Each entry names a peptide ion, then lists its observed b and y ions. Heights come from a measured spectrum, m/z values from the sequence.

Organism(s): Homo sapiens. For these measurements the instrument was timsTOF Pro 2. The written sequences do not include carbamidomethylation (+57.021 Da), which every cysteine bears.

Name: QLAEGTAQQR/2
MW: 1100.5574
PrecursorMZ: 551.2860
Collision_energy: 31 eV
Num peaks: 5
502.273 73 y4
660.342 100 y6
789.385 59 y7
860.422 92 y8
973.506 67 y9

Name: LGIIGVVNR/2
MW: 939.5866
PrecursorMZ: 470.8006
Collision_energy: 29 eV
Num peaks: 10
284.197 19 b3
289.162 14 y2
388.230 27 y3
397.281 15 b4
454.302 13 b5
487.299 40 y4
544.320 65 y5
657.404 100 y6
770.488 29 y7
827.510 15 y8

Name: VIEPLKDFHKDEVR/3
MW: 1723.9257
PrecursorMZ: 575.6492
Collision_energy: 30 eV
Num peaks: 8
587.304 42 y9^2
643.846 45 y10^2
646.352 52 y5
692.373 100 y11^2
726.380 61 b12^2
756.894 60 y12^2
930.479 37 y7
1045.506 32 y8

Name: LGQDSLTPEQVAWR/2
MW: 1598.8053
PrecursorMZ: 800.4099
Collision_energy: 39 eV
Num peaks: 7
531.304 86 y4
614.314 100 b6
715.362 64 b7
885.458 67 y7
986.505 54 y8
1069.516 36 b10
1099.589 45 y9

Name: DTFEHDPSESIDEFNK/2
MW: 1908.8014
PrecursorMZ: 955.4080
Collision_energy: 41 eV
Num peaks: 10
493.193 100 b4
537.267 41 y4
630.252 36 b5
745.279 96 b6
852.410 42 y7
1058.406 55 b9
1068.484 57 y9
1165.537 50 y10
1280.564 66 y11
1373.549 69 b12